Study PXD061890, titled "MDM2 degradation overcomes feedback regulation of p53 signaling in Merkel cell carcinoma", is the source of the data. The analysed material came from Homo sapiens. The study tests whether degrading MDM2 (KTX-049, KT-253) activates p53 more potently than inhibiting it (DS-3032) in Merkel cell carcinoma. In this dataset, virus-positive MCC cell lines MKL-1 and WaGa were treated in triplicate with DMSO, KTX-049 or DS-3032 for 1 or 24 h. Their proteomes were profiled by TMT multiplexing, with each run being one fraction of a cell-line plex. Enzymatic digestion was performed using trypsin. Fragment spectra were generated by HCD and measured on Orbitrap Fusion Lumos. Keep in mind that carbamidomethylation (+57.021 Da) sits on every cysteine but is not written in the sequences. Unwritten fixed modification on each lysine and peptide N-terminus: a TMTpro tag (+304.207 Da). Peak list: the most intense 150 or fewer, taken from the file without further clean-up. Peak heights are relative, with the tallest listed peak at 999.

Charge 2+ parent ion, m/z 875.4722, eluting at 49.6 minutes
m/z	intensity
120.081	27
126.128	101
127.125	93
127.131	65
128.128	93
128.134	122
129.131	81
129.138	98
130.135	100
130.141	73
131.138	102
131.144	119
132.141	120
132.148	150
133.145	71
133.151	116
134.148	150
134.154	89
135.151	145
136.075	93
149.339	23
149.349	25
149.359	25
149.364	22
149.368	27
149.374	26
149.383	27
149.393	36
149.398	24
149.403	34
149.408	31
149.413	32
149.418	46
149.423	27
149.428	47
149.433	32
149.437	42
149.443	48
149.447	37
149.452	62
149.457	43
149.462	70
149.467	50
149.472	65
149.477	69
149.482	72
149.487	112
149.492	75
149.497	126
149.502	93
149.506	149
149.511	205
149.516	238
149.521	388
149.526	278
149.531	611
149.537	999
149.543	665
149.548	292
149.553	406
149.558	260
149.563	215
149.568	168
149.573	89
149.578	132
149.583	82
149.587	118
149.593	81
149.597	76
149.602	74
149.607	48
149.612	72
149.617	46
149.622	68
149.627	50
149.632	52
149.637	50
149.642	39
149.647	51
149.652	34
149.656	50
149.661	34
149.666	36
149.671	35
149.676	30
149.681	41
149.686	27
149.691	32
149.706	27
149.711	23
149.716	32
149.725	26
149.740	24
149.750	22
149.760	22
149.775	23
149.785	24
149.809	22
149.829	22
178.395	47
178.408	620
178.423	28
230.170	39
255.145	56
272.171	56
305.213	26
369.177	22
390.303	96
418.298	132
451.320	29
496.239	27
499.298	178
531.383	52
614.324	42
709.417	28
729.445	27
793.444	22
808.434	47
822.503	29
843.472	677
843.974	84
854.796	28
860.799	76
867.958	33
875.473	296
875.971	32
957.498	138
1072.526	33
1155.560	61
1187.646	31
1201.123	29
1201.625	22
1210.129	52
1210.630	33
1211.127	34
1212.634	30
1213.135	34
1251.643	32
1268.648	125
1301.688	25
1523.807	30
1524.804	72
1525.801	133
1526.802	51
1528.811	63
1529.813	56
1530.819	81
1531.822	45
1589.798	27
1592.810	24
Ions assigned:
- reporter, 126.128
- reporter, 127.125
- reporter, 127.131
- reporter, 128.128
- reporter, 128.134
- reporter, 129.131
- reporter, 129.138
- reporter, 130.135
- reporter, 130.141
- reporter, 131.138
- reporter, 131.144
- reporter, 132.141
- reporter, 132.148
- reporter, 133.145
- reporter, 133.151
- reporter, 134.148
- reporter, 134.154
- reporter, 135.151
- y2-NH3, 255.145
- y2, 272.171
- intact tag, 305.213
- a1, 390.303
- b1, 418.298
- y4, 499.298
- b2, 531.383
- y5, 614.324
- b4-CH4SO, 729.445
- b4, 793.444
- precursor-CH4SO^2, 843.472
- precursor-CH4SO^2+i, 843.974
- precursor^2, 875.473
- precursor^2+i, 875.971
- y8, 957.498
- y9, 1072.526
- y10-CH4SO, 1155.560
- b8-CH4SO, 1187.646
- b8, 1251.643
- y11-CH4SO, 1268.648
- b9-CH4SO, 1301.688
Peptide: ILM[Oxidation]DTLEDNIPR (more likely than not)